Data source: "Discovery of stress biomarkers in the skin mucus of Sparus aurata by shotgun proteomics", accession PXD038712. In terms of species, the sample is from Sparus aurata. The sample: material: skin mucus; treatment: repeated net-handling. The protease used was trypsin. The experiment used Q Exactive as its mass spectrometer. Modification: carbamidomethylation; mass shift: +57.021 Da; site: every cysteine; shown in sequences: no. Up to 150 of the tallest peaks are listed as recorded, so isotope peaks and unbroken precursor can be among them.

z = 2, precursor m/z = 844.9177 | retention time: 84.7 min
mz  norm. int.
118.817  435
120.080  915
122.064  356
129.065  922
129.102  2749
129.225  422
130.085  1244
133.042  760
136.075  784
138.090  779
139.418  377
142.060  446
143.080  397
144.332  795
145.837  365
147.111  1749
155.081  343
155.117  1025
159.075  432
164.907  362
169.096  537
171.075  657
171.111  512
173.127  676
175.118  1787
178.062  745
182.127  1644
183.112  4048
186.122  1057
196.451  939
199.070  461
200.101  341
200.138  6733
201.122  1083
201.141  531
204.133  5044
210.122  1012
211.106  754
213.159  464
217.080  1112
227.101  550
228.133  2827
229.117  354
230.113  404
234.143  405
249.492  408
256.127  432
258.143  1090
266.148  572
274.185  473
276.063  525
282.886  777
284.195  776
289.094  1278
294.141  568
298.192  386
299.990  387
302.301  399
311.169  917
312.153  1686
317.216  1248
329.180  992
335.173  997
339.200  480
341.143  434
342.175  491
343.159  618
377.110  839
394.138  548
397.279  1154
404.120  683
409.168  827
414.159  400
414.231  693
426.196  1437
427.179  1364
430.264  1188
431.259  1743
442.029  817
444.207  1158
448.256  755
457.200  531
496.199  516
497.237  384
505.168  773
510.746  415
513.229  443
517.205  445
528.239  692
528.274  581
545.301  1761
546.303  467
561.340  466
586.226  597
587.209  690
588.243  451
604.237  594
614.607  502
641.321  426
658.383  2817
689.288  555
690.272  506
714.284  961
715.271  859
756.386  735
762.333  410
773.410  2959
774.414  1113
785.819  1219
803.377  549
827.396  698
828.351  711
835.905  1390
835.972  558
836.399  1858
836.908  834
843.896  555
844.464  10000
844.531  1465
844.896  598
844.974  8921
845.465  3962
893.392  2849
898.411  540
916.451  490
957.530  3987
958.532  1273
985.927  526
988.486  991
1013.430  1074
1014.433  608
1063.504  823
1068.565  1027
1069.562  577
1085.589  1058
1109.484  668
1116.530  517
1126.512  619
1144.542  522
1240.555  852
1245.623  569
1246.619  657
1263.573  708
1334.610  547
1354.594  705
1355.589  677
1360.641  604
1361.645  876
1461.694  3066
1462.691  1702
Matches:
1) QVTDCQLADLNNIGK - 99%
Mods: only the fixed ones; Elemental formula: C69H117N21O26S; Calculated mass: 1687.8199 Da; Precursor mass error: +0.5 ppm; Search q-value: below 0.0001; Protein: Cytosol aminopeptidase (LAP3, A0A671YJU8); Precursor neutral mass: 1687.821 Da; Residues whose order the peaks leave open: Q1-V2, L7-A8
Matched peaks: 147.11 -> y1+, 204.13 -> y2+, 317.22 -> y3+, 431.26 -> y4+, 545.30 -> y5+, 658.38 -> y6+, 773.41 -> y7+, 957.53 -> y9+, 1085.59 -> y10+, 1245.62 -> y11+, 1360.64 -> y12+, 1461.69 -> y13+, 228.13 -> b2+, 329.18 -> b3+, 444.21 -> b4+, 604.24 -> b5+, 129.10 -> y1-H2O+, 130.09 -> y1-NH3+, 186.12 -> y2-H2O+, 414.23 -> y4-NH3+, 528.27 -> y5-NH3+, 756.39 -> y7-NH3+, 1068.57 -> y10-NH3+, 210.12 -> b2-H2O+, 211.11 -> b2-NH3+, 311.17 -> b3-H2O+, 312.15 -> b3-NH3+, 426.20 -> b4-H2O+, 427.18 -> b4-NH3+, 586.23 -> b5-H2O+, 587.21 -> b5-NH3+, 714.28 -> b6-H2O+, 715.27 -> b6-NH3+, 828.35 -> b7-NH3+, 898.41 -> b8-H2O+, 1013.43 -> b9-H2O+, 1126.51 -> b10-H2O+, 1240.56 -> b11-H2O+, 1354.59 -> b12-H2O+, 200.14 -> a2+, 835.91 -> precursor-H2O++, 836.40 -> precursor-NH3++, 171.11 -> internal-IG, 173.13 -> internal-VT-CO, 183.11 -> internal-VT-H2O, 199.07 -> internal-TD-H2O, 201.12 -> internal-VT, 217.08 -> internal-TD, 229.12 -> internal-DL, 276.06 -> internal-DC, 289.09 -> internal-CQ, 342.18 -> internal-LNN, 343.16 -> internal-DLN, 377.11 -> internal-TDC, 404.12 -> internal-DCQ, 457.20 -> internal-DLNN, 505.17 -> internal-TDCQ, 517.21 -> internal-DCQL, 133.04 -> imm C(cam), 201.14 -> a2+ isotope, 546.30 -> y5+ isotope, 774.41 -> y7+ isotope, 836.91 -> precursor-NH3++ isotope, 958.53 -> y9+ isotope, 1014.43 -> b9-H2O+ isotope, 1069.56 -> y10-NH3+ isotope, 1246.62 -> y11+ isotope, 1355.59 -> b12-H2O+ isotope, 1361.65 -> y12+ isotope, 1462.69 -> y13+ isotope